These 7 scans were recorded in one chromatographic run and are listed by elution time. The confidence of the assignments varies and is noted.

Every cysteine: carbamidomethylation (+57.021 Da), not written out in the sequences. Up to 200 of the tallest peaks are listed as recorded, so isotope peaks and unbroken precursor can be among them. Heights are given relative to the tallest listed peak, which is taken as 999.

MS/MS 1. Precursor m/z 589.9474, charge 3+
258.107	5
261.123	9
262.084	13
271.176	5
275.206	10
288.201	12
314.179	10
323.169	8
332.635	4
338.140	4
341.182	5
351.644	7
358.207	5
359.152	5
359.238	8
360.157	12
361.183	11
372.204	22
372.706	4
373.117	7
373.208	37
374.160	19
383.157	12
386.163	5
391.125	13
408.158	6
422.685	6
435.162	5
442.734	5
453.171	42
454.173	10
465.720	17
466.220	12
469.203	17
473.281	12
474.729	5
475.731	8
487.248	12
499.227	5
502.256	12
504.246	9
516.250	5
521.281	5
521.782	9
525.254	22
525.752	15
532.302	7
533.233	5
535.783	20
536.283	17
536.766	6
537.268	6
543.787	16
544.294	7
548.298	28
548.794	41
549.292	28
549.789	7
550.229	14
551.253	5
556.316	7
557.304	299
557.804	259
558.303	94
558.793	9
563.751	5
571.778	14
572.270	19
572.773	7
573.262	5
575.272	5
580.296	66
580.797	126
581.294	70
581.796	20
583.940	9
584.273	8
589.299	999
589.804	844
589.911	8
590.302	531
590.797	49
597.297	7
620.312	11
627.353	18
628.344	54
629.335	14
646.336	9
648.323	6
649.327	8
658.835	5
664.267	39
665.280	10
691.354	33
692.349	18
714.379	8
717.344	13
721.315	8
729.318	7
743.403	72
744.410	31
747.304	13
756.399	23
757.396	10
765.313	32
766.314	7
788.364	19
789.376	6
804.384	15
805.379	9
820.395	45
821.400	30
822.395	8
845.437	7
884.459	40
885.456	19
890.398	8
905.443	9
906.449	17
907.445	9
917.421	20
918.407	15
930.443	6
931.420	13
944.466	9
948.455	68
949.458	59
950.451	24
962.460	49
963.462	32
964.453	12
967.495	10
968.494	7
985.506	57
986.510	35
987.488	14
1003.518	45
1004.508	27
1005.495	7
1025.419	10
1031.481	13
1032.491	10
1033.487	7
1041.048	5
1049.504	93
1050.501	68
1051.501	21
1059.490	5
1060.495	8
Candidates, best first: {"HAEDPNTPYPNAADKK": "90%"}
Peak assignments: 258.107: int. AAD | 275.206: y(2) | 332.635: b(6) 2+ | 338.140: b(3) | 372.204: y(7) 2+ | 372.706: y(7) 2+ isotope | 373.208: y(3)-NH3 | 374.160: b(7)-H2O 2+ | 383.157: b(7) 2+ | 422.685: b(8)-H2O 2+ | 435.162: b(4)-H2O | 453.171: b(4) | 454.173: b(4) isotope | 469.203: int. PNAAD | 502.256: y(9) 2+ | 532.302: y(5) | 543.787: y(10)-H2O 2+ | 544.294: y(10)-H2O 2+ isotope | 550.229: b(5) | 573.262: int. PNTPY | 583.940: parent-H2O 3+ | 584.273: parent-H2O 3+ isotope | 597.297: int. PNAADK | 628.344: y(6)-H2O | 629.335: y(6)-NH3 | 649.327: y(12)-H2O 2+ | 664.267: b(6) | 743.403: y(7) | 744.410: y(7) isotope | 747.304: b(14) 2+ | 765.313: b(7) | 766.314: b(7) isotope | 906.449: y(8) | 907.445: y(8) isotope | 985.506: y(9)-H2O | 986.510: y(9)-H2O isotope | 1003.518: y(9) | 1025.419: b(9)
Another precursor seems to contribute: KTQEAM(ox)NAIR/2 at m/z 589.30, with 288.201: y(2) | 358.207: b(3) | 359.238: y(3) | 473.281: y(4) | 487.248: b(4) | 620.312: y(5) | 691.354: y(6) | 820.395: y(7) | 890.398: b(8) | 948.455: y(8) | 1049.504: y(9)

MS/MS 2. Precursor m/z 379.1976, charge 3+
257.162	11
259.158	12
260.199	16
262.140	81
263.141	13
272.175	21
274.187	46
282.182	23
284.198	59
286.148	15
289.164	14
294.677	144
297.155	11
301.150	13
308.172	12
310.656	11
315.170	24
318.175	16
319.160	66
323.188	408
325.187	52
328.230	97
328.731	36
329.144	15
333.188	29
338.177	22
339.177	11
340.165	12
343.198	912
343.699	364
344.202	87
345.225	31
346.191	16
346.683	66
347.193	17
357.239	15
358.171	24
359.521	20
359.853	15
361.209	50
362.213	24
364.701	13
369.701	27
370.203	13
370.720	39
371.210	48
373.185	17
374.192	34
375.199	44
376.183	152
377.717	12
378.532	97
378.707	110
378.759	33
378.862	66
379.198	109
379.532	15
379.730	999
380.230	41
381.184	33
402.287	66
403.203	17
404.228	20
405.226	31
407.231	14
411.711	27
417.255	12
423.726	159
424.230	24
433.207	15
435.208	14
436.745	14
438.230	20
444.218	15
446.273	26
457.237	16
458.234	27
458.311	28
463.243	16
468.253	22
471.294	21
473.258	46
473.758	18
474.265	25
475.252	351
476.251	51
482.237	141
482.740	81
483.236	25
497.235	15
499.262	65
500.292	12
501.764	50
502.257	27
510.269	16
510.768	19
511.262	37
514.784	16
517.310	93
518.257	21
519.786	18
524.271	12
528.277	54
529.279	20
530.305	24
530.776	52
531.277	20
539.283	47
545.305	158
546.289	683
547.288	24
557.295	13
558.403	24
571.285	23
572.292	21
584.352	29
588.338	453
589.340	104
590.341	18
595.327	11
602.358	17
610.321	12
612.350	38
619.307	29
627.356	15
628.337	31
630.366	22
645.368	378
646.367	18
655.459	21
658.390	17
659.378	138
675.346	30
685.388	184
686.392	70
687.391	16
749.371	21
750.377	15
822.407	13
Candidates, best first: {"VTEM(ox)AAIASAR": "80%"}
Peak assignments: 259.158: y(5) 2+ | 294.677: y(6) 2+ | 333.188: y(3) | 379.198: parent 3+ | 379.532: parent 3+ isotope | 404.228: y(4) | 517.310: y(5) | 588.338: y(6) | 589.340: y(6) isotope | 590.341: y(6) 2nd isotope | 659.378: y(7)

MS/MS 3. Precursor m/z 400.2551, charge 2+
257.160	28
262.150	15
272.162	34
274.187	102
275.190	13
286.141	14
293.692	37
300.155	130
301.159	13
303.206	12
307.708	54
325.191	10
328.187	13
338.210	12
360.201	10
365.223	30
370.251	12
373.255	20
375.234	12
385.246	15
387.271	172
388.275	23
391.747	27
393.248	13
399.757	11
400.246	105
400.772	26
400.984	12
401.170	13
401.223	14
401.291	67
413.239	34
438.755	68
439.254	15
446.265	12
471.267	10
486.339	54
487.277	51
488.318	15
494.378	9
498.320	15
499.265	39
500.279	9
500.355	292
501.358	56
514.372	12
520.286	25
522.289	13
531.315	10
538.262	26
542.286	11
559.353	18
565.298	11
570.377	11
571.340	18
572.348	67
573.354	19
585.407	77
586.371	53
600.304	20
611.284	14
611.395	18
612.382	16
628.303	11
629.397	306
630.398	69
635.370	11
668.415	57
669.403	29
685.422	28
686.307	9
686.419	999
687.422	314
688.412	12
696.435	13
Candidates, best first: {"LGELLVR": "70%", "LGEILVR": "30%"}
These differ only by I and L, which have the same mass.
Peak assignments, assuming the first: 257.160: y(2)-NH3 | 272.162: a(3) | 274.187: y(2) | 275.190: y(2) isotope | 300.155: b(3) | 301.159: b(3) isotope | 385.246: a(4) | 387.271: y(3) | 388.275: y(3) isotope | 413.239: b(4) | 500.355: y(4) | 501.358: y(4) isotope | 629.397: y(5) | 630.398: y(5) isotope | 668.415: y(6)-H2O | 686.419: y(6) | 687.422: y(6) isotope

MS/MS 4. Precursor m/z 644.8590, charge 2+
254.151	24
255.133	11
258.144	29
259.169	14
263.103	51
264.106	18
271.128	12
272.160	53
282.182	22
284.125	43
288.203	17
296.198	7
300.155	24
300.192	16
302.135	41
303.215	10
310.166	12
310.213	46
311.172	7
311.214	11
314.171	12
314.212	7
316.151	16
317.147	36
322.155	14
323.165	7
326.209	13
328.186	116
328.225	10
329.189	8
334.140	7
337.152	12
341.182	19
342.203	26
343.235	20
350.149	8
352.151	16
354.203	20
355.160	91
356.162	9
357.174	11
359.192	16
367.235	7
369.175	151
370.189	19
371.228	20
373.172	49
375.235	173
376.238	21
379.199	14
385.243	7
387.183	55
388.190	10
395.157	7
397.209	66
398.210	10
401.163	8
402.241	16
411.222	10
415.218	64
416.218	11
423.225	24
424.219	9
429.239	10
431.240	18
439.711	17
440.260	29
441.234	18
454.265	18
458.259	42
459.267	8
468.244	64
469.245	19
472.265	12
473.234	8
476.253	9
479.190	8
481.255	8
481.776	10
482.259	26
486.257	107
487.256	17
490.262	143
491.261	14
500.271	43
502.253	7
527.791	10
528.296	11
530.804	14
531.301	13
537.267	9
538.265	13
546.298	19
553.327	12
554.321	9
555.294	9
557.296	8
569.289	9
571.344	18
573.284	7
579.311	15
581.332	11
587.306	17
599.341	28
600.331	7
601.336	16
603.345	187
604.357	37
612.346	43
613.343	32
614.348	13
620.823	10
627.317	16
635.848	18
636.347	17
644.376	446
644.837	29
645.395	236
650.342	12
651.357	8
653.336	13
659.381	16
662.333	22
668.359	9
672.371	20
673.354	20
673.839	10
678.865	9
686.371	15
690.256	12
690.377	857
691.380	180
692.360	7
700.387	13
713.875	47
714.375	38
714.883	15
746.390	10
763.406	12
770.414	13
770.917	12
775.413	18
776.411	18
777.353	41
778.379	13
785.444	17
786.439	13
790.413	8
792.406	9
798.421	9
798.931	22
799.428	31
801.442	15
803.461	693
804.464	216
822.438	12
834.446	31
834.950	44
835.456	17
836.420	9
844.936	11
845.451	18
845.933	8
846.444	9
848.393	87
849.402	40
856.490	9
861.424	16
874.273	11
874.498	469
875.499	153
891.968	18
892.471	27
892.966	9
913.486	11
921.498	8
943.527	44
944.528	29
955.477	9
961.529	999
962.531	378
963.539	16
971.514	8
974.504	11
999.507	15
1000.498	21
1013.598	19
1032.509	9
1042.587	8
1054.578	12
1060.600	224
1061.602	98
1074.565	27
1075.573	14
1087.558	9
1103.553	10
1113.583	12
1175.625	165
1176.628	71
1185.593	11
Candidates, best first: {"LDVSALSLDSLR": "99%"}
Peak assignments: 254.151: int. SAL-H2O | 258.144: int. VSA | 272.160: int. SAL | 284.125: int. DVS-H2O | 288.203: y(2) | 300.192: a(3) | 302.135: int. DVS | 316.151: int. SLD | 328.186: b(3) | 329.189: b(3) isotope | 359.192: int. SALS | 371.228: int. VSAL | 373.172: int. DVSA | 375.235: y(3) | 376.238: y(3) isotope | 385.243: int. ALSL | 397.209: b(4)-H2O | 398.210: b(4)-H2O isotope | 415.218: b(4) | 416.218: b(4) isotope | 429.239: y(8)-NH3 2+ | 458.259: a(5) | 459.267: a(5) isotope | 468.244: b(5)-H2O | 469.245: b(5)-H2O isotope | 472.265: y(9)-H2O 2+ | 473.234: y(4)-NH3 | 486.257: b(5) | 487.256: b(5) isotope | 490.262: y(4) | 491.261: y(4) isotope | 530.804: y(10) 2+ | 531.301: y(10) 2+ isotope | 571.344: a(6) | 579.311: y(11)-H2O 2+ | 581.332: b(6)-H2O | 599.341: b(6) | 603.345: y(5) | 635.848: parent-H2O 2+ | 636.347: parent-H2O 2+ isotope | 668.359: b(7)-H2O | 672.371: y(6)-H2O | 673.354: y(6)-NH3 | 686.371: b(7) | 690.377: y(6) | 691.380: y(6) isotope | 785.444: y(7)-H2O | 803.461: y(7) | 804.464: y(7) isotope | 856.490: y(8)-H2O | 874.498: y(8) | 875.499: y(8) isotope | 943.527: y(9)-H2O | 944.528: y(9)-H2O isotope | 961.529: y(9) | 962.531: y(9) isotope | 963.539: y(9) 2nd isotope | 1042.587: y(10)-H2O | 1060.600: y(10) | 1061.602: y(10) isotope | 1175.625: y(11) | 1176.628: y(11) isotope

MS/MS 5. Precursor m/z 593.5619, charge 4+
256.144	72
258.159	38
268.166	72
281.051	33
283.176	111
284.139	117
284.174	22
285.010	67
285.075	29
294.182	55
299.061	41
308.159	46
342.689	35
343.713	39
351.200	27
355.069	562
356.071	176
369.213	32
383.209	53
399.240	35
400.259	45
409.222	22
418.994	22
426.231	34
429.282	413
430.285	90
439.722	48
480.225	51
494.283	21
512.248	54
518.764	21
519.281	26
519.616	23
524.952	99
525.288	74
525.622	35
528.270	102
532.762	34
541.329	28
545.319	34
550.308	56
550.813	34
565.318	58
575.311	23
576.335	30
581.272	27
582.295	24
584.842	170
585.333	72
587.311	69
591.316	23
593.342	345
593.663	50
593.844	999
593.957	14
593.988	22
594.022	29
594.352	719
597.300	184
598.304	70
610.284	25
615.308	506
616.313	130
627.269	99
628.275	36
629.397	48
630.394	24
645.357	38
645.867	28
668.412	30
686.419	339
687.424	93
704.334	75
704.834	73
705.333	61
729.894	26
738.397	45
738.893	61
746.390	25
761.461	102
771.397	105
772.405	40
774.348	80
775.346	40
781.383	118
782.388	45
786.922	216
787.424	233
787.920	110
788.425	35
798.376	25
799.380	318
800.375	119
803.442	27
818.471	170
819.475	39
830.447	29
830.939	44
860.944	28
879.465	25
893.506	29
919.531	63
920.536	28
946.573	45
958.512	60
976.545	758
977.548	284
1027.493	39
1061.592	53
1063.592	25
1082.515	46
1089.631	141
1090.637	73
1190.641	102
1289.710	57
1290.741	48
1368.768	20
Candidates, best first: {"RLEESPSPWVEDFLGTVPGKK": "99%"}
Peak assignments: 256.144: int. PW-CO | 283.176: int. PGK | 284.139: int. PW | 308.159: b(5) 2+ | 343.713: y(7) 2+ | 383.209: int. PWV | 400.259: y(8) 2+ | 429.282: y(4) | 430.285: y(4) isotope | 439.722: b(8)-H2O 2+ | 512.248: int. PWVE | 524.952: y(14) 3+ | 525.288: y(14) 3+ isotope | 525.622: y(14) 3+ 2nd isotope | 532.762: b(9)-H2O 2+ | 582.295: b(10)-H2O 2+ | 587.311: y(11)-NH3 2+ | 597.300: b(5)-H2O | 598.304: b(5)-H2O isotope | 615.308: b(5) | 616.313: b(5) isotope | 629.397: y(6) | 645.357: y(12) 2+ | 668.412: y(7)-H2O | 686.419: y(7) | 687.424: y(7) isotope | 704.334: b(12)-H2O 2+ | 704.834: b(12)-H2O 2+ isotope | 705.333: b(12)-H2O 2+ 2nd isotope | 738.397: y(13) 2+ | 738.893: y(13) 2+ isotope | 774.348: int. PWVEDF | 775.346: int. PWVEDF isotope | 781.383: b(7)-H2O | 782.388: b(7)-H2O isotope | 786.922: y(14) 2+ | 787.424: y(14) 2+ isotope | 787.920: y(14) 2+ 2nd isotope | 788.425: y(14) 2+ 3rd isotope | 830.447: y(15) 2+ | 946.573: y(9) | 1061.592: y(10) | 1190.641: y(11) | 1289.710: y(12)

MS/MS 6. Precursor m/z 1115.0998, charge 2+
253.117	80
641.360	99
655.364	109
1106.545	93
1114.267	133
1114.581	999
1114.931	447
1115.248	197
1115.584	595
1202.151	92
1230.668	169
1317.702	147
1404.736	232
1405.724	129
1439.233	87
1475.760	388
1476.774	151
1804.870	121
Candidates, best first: {"VLIVDDVASSGDTLELATALAR": "90%"}
Peak assignments: 655.364: b(6) | 1230.668: y(12) | 1317.702: y(13) | 1404.736: y(14) | 1475.760: y(15) | 1476.774: y(15) isotope | 1804.870: y(18)

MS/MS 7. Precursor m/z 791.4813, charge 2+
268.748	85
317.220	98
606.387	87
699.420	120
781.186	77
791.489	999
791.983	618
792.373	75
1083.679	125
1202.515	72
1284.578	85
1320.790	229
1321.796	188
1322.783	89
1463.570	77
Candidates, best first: {"AIGEKVENLLVVGIK": "90%"}
Peak assignments: 317.220: y(3) | 606.387: y(11) 2+ | 699.420: y(13) 2+ | 791.489: parent 2+ | 1083.679: y(10) | 1322.783: b(13)

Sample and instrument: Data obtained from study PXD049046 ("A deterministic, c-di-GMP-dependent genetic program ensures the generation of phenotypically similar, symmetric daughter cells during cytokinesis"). Source organism: Myxococcus xanthus. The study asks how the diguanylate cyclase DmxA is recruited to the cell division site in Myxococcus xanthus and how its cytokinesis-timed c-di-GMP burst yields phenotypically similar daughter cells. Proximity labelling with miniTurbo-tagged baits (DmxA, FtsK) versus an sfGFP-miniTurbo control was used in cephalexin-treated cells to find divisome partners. Sample conditions: material: cells; treatment: biotin 100 µM and cephalexin 35 µg/ml; time: 4 h; medium: 1% CTT liquid medium; extract: streptavidin enrichment of biotinylated proteins, on-bead tryptic digest. The digest was prepared with trypsin. Fragmentation: HCD; instrument: Orbitrap Exploris 480.